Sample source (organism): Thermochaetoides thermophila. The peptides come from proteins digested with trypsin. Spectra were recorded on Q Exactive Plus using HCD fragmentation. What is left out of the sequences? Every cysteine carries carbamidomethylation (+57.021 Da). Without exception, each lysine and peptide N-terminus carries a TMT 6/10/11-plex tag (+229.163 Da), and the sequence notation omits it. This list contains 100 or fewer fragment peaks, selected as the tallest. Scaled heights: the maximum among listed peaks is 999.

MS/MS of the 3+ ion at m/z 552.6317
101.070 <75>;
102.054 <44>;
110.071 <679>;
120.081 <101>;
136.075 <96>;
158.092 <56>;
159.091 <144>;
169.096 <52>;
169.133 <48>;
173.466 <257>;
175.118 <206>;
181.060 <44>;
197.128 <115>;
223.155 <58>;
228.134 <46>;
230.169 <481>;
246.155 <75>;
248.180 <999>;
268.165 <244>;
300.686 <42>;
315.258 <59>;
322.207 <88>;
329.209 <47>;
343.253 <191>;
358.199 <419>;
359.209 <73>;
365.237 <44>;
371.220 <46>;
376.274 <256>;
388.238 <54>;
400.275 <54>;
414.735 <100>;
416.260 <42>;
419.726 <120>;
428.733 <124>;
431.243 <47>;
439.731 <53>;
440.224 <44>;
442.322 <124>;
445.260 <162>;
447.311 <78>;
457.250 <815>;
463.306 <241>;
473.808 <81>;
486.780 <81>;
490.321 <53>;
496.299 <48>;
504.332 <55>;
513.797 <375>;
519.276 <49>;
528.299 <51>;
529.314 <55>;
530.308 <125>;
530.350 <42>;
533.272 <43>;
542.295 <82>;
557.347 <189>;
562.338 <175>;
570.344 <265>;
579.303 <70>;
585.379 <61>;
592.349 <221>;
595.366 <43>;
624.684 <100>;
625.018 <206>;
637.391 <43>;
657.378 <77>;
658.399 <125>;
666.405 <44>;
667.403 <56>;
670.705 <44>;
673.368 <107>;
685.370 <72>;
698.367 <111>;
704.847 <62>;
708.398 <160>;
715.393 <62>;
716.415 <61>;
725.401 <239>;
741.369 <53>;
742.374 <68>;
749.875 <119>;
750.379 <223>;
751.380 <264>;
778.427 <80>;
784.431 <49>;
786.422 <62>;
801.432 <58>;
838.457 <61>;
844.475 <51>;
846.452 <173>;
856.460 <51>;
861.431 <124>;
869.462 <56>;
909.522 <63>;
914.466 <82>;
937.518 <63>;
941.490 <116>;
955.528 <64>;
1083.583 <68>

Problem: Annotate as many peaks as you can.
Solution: 230.169 [tag ion], 358.199 [b4 2+], 376.274 [y1], 463.306 [y2], 592.349 [y3], 159.091 [imm W], 861.431 [b5-NH3], 941.490 [y5], 698.367 [b4-NH3], 136.075 [imm Y], 778.427 [y4], 715.393 [b4], 223.155 [y2-H2O 2+], 439.731 [b5 2+], 102.054 [imm E], 300.686 [b3 2+]

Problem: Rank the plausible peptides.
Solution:
  VRDDYWESK (very strong, 99%)

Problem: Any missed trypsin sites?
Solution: The number of missed sites is 1: after R2.

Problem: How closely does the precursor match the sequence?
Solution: The m/z calculates to 552.6313, so the error is +0.7 ppm.

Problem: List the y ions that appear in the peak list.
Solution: y1, y2, y3, y4 and y5.